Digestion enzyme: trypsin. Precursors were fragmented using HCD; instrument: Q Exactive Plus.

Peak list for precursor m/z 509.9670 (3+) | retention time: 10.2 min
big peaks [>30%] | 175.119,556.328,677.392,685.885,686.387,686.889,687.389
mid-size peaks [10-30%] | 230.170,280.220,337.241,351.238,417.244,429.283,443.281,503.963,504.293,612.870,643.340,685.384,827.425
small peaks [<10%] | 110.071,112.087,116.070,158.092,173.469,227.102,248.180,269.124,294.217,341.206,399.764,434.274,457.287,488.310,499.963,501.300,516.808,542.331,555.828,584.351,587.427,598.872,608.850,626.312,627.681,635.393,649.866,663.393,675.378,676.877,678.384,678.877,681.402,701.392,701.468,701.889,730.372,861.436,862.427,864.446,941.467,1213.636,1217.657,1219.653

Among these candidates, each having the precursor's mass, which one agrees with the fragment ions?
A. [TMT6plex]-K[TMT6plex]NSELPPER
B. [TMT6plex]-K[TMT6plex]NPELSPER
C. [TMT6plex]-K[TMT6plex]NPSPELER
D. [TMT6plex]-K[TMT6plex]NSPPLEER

Answer: C ([TMT6plex]-K[TMT6plex]NPSPELER). Matched fragment ions of the b and y series: 9 for A, 11 for B, 15 for C and 11 for D.

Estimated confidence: 0.99
Fragment annotation:
ion	m/z
R-NH3 immonium	112.09
y1-NH3	158.09
y1	175.12
internal PE	227.10
intact tag	230.17
b1^2	294.22
b2^2	351.24
b3^2	399.76
y3	417.24
b4-H2O^2	434.27
b4^2	443.28
p-H2O^3	503.96
p-NH3^3	504.29
b6^2	556.33
b1	587.43
b7^2	612.87
y5-NH3	626.31
y5	643.34
b8^2	677.39
b2	701.47
y6	730.37
y7	827.43
y8	941.47